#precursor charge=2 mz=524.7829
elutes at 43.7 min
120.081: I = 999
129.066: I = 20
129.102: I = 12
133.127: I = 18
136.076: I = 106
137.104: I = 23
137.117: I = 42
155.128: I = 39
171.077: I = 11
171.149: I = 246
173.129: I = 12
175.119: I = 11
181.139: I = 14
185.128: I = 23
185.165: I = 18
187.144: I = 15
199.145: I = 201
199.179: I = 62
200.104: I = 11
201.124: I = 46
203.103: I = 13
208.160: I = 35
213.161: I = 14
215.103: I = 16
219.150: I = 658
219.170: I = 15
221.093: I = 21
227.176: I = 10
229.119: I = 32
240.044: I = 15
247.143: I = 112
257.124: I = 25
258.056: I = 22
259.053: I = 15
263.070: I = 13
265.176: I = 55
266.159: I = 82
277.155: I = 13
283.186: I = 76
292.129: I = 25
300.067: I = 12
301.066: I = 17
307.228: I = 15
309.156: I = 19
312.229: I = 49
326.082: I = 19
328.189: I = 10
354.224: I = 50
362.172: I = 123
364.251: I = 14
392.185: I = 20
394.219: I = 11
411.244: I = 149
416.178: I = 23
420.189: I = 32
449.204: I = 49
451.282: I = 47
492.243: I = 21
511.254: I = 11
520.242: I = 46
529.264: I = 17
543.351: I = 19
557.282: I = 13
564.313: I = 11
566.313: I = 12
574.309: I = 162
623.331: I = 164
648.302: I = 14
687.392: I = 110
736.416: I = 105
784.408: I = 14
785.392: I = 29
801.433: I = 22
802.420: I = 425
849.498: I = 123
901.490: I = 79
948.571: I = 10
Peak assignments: {"y1": 155.128, "y2": 283.186, "y3": 354.224, "y4": 411.244, "y5": 574.309, "y6": 687.392, "y7": 802.420, "y8": 901.490, "b2": 247.143, "b3": 362.172, "y1-H2O": 137.117, "y2-H2O": 265.176, "y2-NH3": 266.159, "y4-NH3": 394.219, "y5-NH3": 557.282, "y7-H2O": 784.408, "y7-NH3": 785.392, "a2": 219.150, "int GA": 129.066, "int AQ": 200.104, "int DL-CO": 201.124, "int VD": 215.103, "int YG": 221.093, "int DL": 229.119, "int GAQ": 257.124, "int LY": 277.155, "int YGA": 292.129, "int VDL": 328.189, "int DLY": 392.185, "int YGAQ": 420.189, "int DLYG": 449.204, "Imm-F": 120.081, "Imm-Y": 136.076}
Proposed peptide: FVDLYGAQK(+8), probability 0.99
Modifications: a heavy SILAC label on K9 | Theoretical neutral mass: 1047.5480 Da | Error: +3.1 ppm | Backbone bonds with an ion: 8 of 8 | Source protein: Trifunctional enzyme subunit alpha, mitochondrial (HADHA, P40939) | Neutral mass: 1047.551 Da | Order not fixed by the main ion series: none

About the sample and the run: Organism of origin: Homo sapiens. Digestion protease: trypsin. For these measurements the instrument was Q Exactive Plus and fragmentation was done by HCD.